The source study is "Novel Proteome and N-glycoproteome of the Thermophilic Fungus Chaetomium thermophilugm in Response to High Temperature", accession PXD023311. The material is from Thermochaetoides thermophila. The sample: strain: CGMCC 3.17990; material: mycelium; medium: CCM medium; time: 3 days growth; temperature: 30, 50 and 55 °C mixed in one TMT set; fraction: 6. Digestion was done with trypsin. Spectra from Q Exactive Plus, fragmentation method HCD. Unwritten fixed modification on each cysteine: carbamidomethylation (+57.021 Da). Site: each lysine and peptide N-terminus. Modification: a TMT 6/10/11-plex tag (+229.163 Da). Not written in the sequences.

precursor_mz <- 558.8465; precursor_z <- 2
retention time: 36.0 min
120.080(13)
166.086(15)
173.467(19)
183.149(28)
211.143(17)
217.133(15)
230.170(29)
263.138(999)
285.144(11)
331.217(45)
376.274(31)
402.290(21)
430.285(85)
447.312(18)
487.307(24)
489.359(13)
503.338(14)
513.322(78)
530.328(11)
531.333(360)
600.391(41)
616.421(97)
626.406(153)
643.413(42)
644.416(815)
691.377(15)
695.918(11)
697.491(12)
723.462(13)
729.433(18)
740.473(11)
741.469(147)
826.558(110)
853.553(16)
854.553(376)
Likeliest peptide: TVTIPLPF (high)
Calculated mass: 1115.6793 Da; Intensity explained: 92%; Measured neutral mass: 1115.678 Da; Termini: one end was not made by the enzyme; Order not shown by the fragments: none
Explained peaks: 120.080 imm(F), 166.086 y1, 183.149 int IP-CO, 211.143 int IP, 230.170 cleaved tag, 263.138 y2, 331.217 b1, 402.290 a2, 430.285 b2, 503.338 a3, 513.322 b3-H2O, 531.333 b3, 616.421 a4, 626.406 b4-H2O, 644.416 b4, 723.462 b5-H2O, 741.469 b5, 826.558 a6, 854.553 b6